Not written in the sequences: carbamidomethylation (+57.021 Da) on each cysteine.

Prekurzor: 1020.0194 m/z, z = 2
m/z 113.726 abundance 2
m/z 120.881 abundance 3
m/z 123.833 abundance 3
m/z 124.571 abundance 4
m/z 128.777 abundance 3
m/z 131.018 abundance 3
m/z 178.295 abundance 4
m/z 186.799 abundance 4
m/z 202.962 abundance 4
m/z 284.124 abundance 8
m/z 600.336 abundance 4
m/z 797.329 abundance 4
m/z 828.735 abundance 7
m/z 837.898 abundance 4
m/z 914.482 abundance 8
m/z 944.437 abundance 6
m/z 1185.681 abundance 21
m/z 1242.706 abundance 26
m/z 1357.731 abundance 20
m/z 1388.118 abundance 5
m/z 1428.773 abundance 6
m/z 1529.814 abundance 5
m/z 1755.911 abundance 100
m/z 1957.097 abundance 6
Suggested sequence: DPAPETADGPYLVIVEQPK (confidence 0.90)
Monoisotopic mass: 2038.0259 Da | Precursor mass error: -0.8 ppm | Backbone bonds with an ion: 7 of 18 | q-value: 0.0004 | From protein: Nuclear factor NF-kappa-B p100 subunit (Nfkb2, Q9WTK5) | Stretches of unproven order: D1-A3, P4-E5, P10-I14, V15-K19
Labelled peaks: 284.12 [b3], 600.34 [y5], 797.33 [b8], 1185.68 [y10], 1242.71 [y11], 1357.73 [y12], 1428.77 [y13], 1529.81 [y14], 1755.91 [y16]

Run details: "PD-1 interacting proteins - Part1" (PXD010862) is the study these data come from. Organism(s): Mus musculus. Experimental condition: material: CD4+ effector T cells; extract: Strep-Tactin affinity purification of PD-1 complexes. enzyme=trypsin. The mass spectrometer was Orbitrap Fusion Lumos. Charge deconvolution was applied to those fragments whose charge was readable.